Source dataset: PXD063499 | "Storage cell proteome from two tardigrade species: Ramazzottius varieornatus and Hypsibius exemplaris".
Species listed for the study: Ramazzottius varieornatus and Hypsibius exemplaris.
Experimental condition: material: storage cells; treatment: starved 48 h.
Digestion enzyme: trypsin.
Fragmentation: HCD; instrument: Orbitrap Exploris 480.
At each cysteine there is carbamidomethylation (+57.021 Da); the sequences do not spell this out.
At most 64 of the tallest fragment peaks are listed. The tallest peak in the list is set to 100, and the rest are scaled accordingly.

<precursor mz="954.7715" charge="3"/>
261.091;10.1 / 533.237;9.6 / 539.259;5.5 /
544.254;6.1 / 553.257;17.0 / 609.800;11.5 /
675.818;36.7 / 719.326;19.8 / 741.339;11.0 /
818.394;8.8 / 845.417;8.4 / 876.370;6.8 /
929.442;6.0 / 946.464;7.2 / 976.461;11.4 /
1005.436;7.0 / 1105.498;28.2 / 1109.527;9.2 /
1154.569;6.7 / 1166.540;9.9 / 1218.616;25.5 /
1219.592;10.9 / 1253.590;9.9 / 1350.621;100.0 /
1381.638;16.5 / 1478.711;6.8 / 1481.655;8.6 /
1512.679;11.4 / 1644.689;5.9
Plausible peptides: {"KTPSNM[Oxidation]AVMEIYMPSGYQVDEEQAK": 0.80, "KTPSNMAVM[Oxidation]EIYMPSGYQVDEEQAK": 0.05}
Source protein: TEP1-F (RvY_13322, A0A1D1VMF5) | Protein's organism: Ramazzottius varieornatus
Interpreted peaks (first sequence): 1350.621 -> y12; 675.818 -> y12^2; 1105.498 -> b10; 719.326 -> y6; 553.257 -> b10^2; 1381.638 -> b12; 609.800 -> b11^2; 976.461 -> b9; 1512.679 -> b13; 741.339 -> y13^2; 261.091 -> ME internal; 1166.540 -> y10; 533.237 -> PSGYQ internal; 1109.527 -> y9; 818.394 -> y7; 1481.655 -> y13; 845.417 -> b8; 946.464 -> y8; 544.254 -> b10-18^2; 1644.689 -> y14